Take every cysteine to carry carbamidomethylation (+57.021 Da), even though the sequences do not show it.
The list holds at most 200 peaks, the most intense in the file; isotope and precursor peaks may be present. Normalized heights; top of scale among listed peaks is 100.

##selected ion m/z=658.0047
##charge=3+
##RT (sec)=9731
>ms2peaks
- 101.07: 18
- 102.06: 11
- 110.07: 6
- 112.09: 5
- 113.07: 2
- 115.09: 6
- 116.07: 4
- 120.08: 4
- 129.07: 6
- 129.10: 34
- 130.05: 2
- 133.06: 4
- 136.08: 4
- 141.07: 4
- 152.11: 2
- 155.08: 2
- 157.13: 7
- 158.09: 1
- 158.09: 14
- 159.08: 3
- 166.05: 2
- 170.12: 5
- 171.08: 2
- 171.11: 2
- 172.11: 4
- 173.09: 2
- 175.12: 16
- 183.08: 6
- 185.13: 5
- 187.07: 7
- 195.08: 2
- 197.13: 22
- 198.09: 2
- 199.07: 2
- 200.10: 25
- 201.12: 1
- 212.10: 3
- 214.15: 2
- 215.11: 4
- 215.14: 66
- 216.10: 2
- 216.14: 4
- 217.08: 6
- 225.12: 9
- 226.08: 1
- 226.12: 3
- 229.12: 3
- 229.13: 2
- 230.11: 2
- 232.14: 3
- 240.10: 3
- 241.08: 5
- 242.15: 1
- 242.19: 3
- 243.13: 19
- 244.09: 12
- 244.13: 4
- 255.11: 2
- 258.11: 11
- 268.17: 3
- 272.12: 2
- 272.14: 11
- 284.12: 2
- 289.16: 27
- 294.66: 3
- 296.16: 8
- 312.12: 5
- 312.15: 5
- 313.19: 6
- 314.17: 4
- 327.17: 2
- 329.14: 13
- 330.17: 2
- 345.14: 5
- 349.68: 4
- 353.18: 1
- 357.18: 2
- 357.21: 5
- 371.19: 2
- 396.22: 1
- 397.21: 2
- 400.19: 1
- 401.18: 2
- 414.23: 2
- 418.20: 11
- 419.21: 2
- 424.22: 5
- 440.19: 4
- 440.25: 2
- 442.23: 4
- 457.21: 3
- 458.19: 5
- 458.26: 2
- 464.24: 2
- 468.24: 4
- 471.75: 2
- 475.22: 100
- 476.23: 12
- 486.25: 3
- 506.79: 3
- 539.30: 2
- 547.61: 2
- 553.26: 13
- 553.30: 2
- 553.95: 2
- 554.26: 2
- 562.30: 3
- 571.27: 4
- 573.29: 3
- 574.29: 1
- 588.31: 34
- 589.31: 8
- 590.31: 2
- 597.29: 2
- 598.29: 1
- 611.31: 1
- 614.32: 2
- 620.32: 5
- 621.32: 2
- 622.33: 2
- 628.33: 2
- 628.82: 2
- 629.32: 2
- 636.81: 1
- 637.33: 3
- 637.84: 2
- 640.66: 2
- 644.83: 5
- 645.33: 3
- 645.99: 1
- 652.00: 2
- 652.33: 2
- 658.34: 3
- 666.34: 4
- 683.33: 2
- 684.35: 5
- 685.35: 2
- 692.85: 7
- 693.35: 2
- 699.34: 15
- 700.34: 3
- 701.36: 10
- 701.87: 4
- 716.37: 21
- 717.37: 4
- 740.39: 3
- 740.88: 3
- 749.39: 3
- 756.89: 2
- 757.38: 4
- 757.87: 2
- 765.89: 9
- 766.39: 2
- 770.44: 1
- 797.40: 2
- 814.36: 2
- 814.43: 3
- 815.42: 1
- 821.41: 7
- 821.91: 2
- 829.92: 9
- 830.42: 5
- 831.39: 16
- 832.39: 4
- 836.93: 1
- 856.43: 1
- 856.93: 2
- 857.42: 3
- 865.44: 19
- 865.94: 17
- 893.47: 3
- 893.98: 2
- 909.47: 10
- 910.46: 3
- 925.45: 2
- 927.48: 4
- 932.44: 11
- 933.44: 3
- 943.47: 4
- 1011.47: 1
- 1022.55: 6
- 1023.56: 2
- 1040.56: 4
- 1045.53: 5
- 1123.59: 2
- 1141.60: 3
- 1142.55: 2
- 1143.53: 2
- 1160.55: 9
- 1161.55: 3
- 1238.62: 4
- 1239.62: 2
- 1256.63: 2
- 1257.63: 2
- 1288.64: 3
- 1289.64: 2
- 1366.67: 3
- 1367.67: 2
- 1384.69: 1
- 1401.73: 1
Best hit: ELAQEIKDLTDQLGEGGR
Estimated confidence: 0.99
Modified residues: none
Calculated mass: 1970.9909 Da
Error: +0.7 ppm
Bond coverage: 16 of 17
Precursor neutral mass: 1970.992 Da
Order not shown by the fragments: E1-L2
What each peak is: y5 = 475.22 | a2 = 215.14 | y6 = 588.31 | y3 = 289.16 | internal-AQ = 200.10 | y7 = 716.37 | b2 = 243.13 | y16^2 = 865.44 | immonium Q = 101.07 | y16^2+i = 865.94 | y8 = 831.39 | y1 = 175.12 | y7-NH3 = 699.34 | y1-NH3 = 158.09 | internal-AQE = 329.14 | b5-H2O = 553.26 | internal-DQ = 244.09 | y5+i = 476.23 | y3-NH3 = 272.14 | y9 = 932.44 | a1 = 102.06 | y4 = 418.20 | internal-QE = 258.11 | b8-H2O = 909.47 | y11 = 1160.55 | y14^2 = 765.89 | y15^2 = 829.92 | b2-H2O = 225.12 | b3-H2O = 296.16 | y6+i = 589.31 | b12^2 = 692.85 | y15-NH3^2 = 821.41 | internal-GE = 187.07 | internal-LA-CO = 157.13 | internal-LAQ = 313.19 | b9-H2O = 1022.55 | internal-TD = 217.08 | b4-H2O = 424.22 | y5-NH3 = 458.19 | internal-TDQ = 345.14 | y10 = 1045.53 | y15^2+i = 830.42 | b6 = 684.35 | internal-LA = 185.13 | internal-IKD = 357.21 | immonium R-NH3 = 112.09 | y12^2 = 644.83 | internal-DLT-H2O = 312.15 | y14-NH3^2 = 757.38 | a2+i = 216.14 | y8+i = 832.39 | y7-H2O^2 = 349.68 | b8 = 927.48 | b4 = 442.23 | b3 = 314.17 | internal-AQ-CO = 172.11 | b9 = 1040.56 | y7+i = 717.37 | b6-H2O = 666.34 | b11-H2O = 1238.62 | internal-KD = 244.13 | y2-NH3 = 215.11 | b5 = 571.27 | b13-H2O^2 = 740.39 | internal-QE-H2O = 240.10 | y9+i = 933.44 | y12 = 1288.64 | y5-H2O = 457.21 | y12^2+i = 645.33 | y11+i = 1161.55 | b13^2 = 749.39 | internal-GE-CO = 159.08 | y7-NH3+i = 700.34 | b10-H2O^2 = 562.30 | b8-H2O+i = 910.46 | internal-EIKD = 486.25 | y2 = 232.14 | b13-H2O^2+i = 740.88 | b10 = 1141.60 | internal-IK = 242.19 | y6^2 = 294.66 | internal-DL = 229.12 | y16-NH3^2+i = 857.42 | b12-H2O = 1366.67 | p-H2O^3 = 652.00 | b11 = 1256.63 | b12-H2O+i = 1367.67 | y11-H2O = 1142.55 | b11^2 = 628.82 | b8^2 = 464.24 | y8-NH3 = 814.36 | internal-QL-CO = 214.15 | b11^2+i = 629.32 | y14^2+i = 766.39 | internal-QE-CO = 230.11 | y11-NH3 = 1143.53 | internal-LG = 171.11 | y16-NH3^2 = 856.93 | y4-NH3 = 401.18 | p-H2O^3+i = 652.33 | internal-DLT = 330.17 | b12^2+i = 693.35 | internal-QEI = 371.19 | internal-KDLT = 458.26 | b11+i = 1257.63 | b11-H2O+i = 1239.62 | b10-H2O = 1123.59 | y14-H2O^2 = 756.89 | b5-H2O+i = 554.26 | internal-DQ-CO = 216.10 | y4+i = 419.21 | y12+i = 1289.64 | a4 = 414.23 | y6+2i = 590.31 | internal-DQL = 357.18 | b9-H2O+i = 1023.56 | internal-TD-H2O = 199.07 | y15-NH3^2+i = 821.91 | b12 = 1384.69 | y4-H2O = 400.19 | internal-DL-CO = 201.12 | internal-QL = 242.15 | y13 = 1401.73 | internal-QEI-H2O = 353.18 | y16-H2O^2 = 856.43

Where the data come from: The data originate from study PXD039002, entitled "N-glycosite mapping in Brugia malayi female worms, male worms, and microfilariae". The sample is from Brugia malayi. Conditions of this sample: material: whole worms; time: adult male; treatment: PNGase F deglycosylation in 18O water; extract: total tryptic peptides (no enrichment). Proteolysis: trypsin. Instrument of acquisition: Q Exactive.